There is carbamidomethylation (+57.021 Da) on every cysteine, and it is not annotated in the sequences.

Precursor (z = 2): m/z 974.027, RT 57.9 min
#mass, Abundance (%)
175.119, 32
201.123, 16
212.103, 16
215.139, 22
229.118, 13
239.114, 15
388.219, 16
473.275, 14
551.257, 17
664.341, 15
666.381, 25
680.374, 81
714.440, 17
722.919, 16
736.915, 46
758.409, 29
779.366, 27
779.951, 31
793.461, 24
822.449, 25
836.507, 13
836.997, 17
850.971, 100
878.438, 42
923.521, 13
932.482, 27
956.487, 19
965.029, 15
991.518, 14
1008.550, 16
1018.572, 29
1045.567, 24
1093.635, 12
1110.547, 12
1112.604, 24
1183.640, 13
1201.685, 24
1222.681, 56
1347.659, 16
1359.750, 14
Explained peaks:
- b9, 923.521
- b11, 1093.635
- b12, 1222.681
- b13, 1359.750
- b13++, 680.374
- b14++, 736.915
- b15++, 793.461
- b16++, 850.971
- y2-H2O, 229.118
- prec-H2O++, 965.029
Peptide call: IADRPGLTVGLEHLLDLD
Assignment confidence: probable
PTMs: none | Chemical formula: C86H143N23O28 | Theoretical neutral mass: 1946.0473 Da | Bonds covered: 7 of 17 | Protein: 4-hydroxy-tetrahydrodipicolinate reductase (dapB, Q0RDT3) | Taxon: Frankia alni | Precursor neutral mass: 1946.039 Da | Order taken from the database: I1-V9, G10-L11, L17-D18

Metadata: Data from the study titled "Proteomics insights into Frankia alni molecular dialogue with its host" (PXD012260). This sample is of Frankia alni ACN14a origin. The sample: strain: ACN14a. Protease used: trypsin. The measurements were made on Q Exactive.